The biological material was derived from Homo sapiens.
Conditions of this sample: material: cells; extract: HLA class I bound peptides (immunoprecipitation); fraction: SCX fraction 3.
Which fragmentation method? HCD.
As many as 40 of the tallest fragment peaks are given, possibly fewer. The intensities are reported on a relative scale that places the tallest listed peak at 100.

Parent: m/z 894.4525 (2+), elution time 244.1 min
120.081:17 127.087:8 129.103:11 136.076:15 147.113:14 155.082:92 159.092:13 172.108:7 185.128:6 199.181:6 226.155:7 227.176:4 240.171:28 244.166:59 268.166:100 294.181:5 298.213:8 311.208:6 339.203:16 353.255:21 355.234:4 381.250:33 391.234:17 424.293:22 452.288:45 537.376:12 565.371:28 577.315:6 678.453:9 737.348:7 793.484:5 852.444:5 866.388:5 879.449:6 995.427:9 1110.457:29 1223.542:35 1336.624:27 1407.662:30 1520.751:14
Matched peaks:
- y1, 147.113
- y2, 244.166
- y3, 391.234
- y4, 577.315
- y5, 737.348
- y6, 866.388
- y7, 995.427
- y8, 1110.457
- y9, 1223.542
- y10, 1336.624
- y11, 1407.662
- y12, 1520.751
- b2, 155.082
- b3, 268.166
- b4, 381.250
- b5, 452.288
- b6, 565.371
- b7, 678.453
- b8, 793.484
- y1-H2O, 129.103
- y2-H2O, 226.155
- a2, 127.087
- a3, 240.171
- a4, 353.255
- a5, 424.293
- a6, 537.376
- int. LA, 185.128
- int. LL-CO, 199.181
- int. LL, 227.176
- int. LLA, 298.213
- int. GLLA, 355.234
- immonium F, 120.081
- immonium W, 159.092
Shortlist:
* PGLLALLDEEC[+57.0215]WFPK: 50%
* PGILALLDEEC[+57.0215]WFPK: 50%
The sequence fits with Ile and with Leu.